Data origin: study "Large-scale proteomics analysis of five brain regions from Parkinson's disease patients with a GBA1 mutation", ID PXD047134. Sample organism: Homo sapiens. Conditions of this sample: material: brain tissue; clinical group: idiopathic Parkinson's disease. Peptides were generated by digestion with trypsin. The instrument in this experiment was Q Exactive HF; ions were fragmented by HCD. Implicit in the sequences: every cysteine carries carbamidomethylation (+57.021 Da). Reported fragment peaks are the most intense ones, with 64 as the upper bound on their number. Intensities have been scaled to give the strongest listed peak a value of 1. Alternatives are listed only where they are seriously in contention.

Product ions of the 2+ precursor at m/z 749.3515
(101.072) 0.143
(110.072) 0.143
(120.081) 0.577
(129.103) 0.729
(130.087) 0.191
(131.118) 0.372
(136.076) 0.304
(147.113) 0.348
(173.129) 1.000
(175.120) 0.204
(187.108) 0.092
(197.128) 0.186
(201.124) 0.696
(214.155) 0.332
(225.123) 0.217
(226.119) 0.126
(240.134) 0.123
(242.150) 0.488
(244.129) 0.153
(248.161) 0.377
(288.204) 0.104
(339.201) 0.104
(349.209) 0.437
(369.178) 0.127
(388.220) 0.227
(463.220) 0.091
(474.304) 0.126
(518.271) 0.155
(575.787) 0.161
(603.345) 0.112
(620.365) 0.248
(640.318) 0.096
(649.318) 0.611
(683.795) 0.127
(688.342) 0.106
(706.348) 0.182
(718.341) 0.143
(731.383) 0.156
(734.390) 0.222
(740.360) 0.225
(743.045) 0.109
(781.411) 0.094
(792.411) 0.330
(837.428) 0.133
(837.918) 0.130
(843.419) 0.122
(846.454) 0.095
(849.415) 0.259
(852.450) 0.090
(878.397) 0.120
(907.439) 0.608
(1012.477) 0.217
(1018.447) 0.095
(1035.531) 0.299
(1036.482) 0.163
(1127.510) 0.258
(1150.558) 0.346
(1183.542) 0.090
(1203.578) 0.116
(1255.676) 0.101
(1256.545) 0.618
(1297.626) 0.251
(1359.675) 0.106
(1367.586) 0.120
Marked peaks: 101.072 imm. Q, 136.076 imm. Y, 175.120 y1, 214.155 a2, 225.123 b2-NH3, 242.150 b2, 288.204 y2, 474.304 y4, 603.345 y5, 683.795 y11-H2O(2+), 734.390 y6, 849.415 y7, 1012.477 y8, 1127.510 y9, 1256.545 y10, 1367.586 y11-NH3
Putative peptide: LQEDYDMESVLR [high]
Mods: none
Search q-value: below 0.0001
Protein: Serpin B9 (SERPINB9, P50453)
Position in protein: 274-285
Observed mass: 1496.688 Da